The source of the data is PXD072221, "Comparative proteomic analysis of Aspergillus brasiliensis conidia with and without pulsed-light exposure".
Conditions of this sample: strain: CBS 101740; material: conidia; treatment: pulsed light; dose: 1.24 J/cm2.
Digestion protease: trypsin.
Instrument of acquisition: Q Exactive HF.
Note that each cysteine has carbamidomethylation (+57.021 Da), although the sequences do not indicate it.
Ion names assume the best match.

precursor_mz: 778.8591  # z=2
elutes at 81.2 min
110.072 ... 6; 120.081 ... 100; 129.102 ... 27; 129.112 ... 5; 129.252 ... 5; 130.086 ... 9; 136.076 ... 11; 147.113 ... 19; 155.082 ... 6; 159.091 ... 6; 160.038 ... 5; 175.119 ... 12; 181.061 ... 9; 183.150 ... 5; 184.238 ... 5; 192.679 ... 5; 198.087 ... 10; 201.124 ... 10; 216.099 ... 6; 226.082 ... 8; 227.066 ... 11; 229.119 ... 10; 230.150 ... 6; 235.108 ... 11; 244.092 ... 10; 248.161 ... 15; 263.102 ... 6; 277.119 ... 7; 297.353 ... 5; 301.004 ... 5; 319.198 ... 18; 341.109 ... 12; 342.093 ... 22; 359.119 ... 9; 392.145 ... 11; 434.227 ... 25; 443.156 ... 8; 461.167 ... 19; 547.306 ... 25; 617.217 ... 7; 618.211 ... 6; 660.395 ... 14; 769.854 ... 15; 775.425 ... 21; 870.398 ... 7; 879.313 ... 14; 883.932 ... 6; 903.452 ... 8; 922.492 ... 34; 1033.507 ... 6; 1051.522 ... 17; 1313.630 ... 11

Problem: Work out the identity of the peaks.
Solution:
  120.081 imm(F)
  922.492 y8
  129.102 y1-H2O
  434.227 y4
  547.306 y5
  342.093 b3-NH3
  775.425 y7
  147.113 y1
  319.198 y3
  1051.522 y9
  248.161 y2
  769.854 precursor-H2O^2
  660.395 y6
  879.313 b7-H2O
  341.109 b3-H2O
  227.066 b2-NH3
  392.145 int DFE
  1313.630 y11
  235.108 int DF-CO
  201.124 int DI-CO
  244.092 b2
  229.119 int DI
  359.119 b3
  130.086 y1-NH3
  226.082 b2-H2O
  617.217 b5-H2O
  277.119 int FE
  1033.507 y9-H2O
  216.099 a2
  618.211 b5-NH3
  263.102 int DF
  230.150 y2-H2O

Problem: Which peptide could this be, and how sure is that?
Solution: QDDFEFDILDATK (prob. 0.99)

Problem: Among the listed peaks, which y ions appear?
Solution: y1, y2, y3, y4, y5, y6, y7, y8, y9 and y11.

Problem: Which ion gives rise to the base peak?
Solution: That peak, m/z 120.081, is imm(F): the immonium ion of phenylalanine.

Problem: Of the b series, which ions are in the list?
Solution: b2 and b3.

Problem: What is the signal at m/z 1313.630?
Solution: The m/z 1313.630 peak is y11, meaning the last 11 residues (DFEFDILDATK), charge 1+.